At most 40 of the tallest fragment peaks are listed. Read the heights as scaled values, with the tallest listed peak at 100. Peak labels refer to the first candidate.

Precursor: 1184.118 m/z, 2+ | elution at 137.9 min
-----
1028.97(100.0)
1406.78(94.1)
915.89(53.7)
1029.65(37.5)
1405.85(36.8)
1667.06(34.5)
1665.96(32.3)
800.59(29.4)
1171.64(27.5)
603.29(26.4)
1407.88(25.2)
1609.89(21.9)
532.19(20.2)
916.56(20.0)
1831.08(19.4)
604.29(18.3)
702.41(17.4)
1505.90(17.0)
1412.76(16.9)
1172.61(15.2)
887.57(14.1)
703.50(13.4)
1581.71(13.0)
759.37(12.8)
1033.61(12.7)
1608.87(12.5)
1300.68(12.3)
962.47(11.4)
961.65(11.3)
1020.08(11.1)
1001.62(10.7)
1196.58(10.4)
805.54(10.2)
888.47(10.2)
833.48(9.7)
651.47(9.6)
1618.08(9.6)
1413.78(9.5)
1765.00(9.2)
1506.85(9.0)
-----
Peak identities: y16+ M+1 at 1667.06, y16+ at 1665.96, y7+ at 800.59, y11+ at 1171.64, b6+ at 603.29, b5+ at 532.19, y5+ at 604.29, b7+ at 702.41, y13+ at 1412.76, y11+ M+1 at 1172.61, y8+ at 887.57, b8+ at 759.37, y15+ at 1608.87, y9+ at 1001.62, b12+ at 1196.58, y8+ M+1 at 888.47, y16++ at 833.48, y13+ M+1 at 1413.78, y17+ at 1765.00
Candidate sequences:
* (+26)-LGGYDAVGPVLQGLNSPVNDLSR (0.90)
Mods: an acetaldehyde adduct on the N-terminus | Calculated mass: 2366.2230 Da | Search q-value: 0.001 | Precursor neutral mass: 2366.221 Da

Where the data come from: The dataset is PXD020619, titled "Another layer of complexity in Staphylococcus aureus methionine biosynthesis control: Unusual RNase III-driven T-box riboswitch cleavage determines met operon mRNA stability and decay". The specimen is from Staphylococcus aureus subsp. aureus str. Newman. Digested with trypsin. The data were collected using CID fragmentation. Fragment m/z values are accurate only to about 0.5.